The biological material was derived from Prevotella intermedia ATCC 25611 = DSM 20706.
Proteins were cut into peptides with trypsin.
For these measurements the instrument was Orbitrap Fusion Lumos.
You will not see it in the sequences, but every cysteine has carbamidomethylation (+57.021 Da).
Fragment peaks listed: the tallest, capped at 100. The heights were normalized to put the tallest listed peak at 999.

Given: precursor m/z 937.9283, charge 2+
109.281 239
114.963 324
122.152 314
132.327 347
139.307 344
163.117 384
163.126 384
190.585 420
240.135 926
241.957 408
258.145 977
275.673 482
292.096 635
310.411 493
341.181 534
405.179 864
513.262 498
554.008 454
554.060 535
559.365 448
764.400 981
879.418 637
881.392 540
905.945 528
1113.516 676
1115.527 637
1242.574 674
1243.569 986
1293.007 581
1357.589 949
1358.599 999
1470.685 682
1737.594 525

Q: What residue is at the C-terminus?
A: Lysine (K).

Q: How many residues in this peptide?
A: It contains 16 residues.

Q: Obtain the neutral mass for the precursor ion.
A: Result 1873.842 Da; calc: (m/z − 1.00728) × 2.

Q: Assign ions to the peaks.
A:
y6: 764.400
y7: 879.418
y9: 1113.516
y10: 1242.574
y11: 1357.589
y12: 1470.685
y15++: 881.392
b3: 258.145
b4: 405.179
b3-H2O: 240.135
b4-CH4SO: 341.181
SGM[Oxidation] internal: 292.096
y10 iso1: 1243.569
y11 iso1: 1358.599

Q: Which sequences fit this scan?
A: ISGM[Oxidation]IDESFDTEQMKK
Match confidence: firm, 99%